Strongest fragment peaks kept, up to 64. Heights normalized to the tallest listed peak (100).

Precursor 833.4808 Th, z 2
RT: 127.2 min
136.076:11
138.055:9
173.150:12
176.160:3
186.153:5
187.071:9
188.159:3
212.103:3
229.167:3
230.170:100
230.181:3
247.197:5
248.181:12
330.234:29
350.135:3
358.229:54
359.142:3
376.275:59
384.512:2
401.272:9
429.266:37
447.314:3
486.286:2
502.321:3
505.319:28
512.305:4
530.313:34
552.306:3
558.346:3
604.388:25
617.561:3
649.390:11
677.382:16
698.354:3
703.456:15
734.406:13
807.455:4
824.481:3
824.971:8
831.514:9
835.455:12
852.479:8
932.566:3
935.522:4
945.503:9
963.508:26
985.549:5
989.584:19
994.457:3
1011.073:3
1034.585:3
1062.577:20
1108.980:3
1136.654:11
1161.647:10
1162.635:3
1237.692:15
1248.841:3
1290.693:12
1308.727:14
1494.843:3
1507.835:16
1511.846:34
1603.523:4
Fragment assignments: 230.170 (whole tag), 330.234 (a1), 358.229 (b1), 376.275 (y1), 401.272 (a2), 429.266 (b2), 486.286 (y7-18^2), 502.321 (a3), 505.319 (y2), 512.305 (b3-18), 530.313 (b3), 604.388 (y3), 649.390 (a4), 677.382 (b4), 703.456 (y4), 734.406 (b5), 807.455 (a6), 824.481 (precursor-18^2), 824.971 (precursor-17^2), 831.514 (y5), 835.455 (b6), 932.566 (y6), 945.503 (b7-18), 963.508 (b7), 989.584 (y7), 1034.585 (a8), 1062.577 (b8), 1136.654 (y8), 1161.647 (b9), 1237.692 (y9), 1290.693 (b10), 1308.727 (y10)
Matches:
  [+229.1629]-QATFGTQVVEK[+229.1629], very strong
Modified residues: a TMT 6/10/11-plex tag on the N-terminus and a TMT 6/10/11-plex tag on K11 | Calculated monoisotopic mass: 1664.9503 Da | Specificity: one end was not made by the enzyme | Order not shown by the fragments: none

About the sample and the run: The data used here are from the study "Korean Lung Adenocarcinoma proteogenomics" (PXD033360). The origin of the sample is Homo sapiens. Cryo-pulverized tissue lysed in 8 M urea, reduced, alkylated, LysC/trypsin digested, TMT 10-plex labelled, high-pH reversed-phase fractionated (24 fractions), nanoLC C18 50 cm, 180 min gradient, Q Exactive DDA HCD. Sample details: material: lung tissue; clinical group: never-smoker lung adenocarcinoma without EGFR or ALK alteration; extract: tryptic peptides, high-pH reversed-phase fraction, global proteome; fraction: 21. The proteins underwent trypsin digestion. The peptide ions were fragmented by HCD; the mass spectrometer was Q Exactive.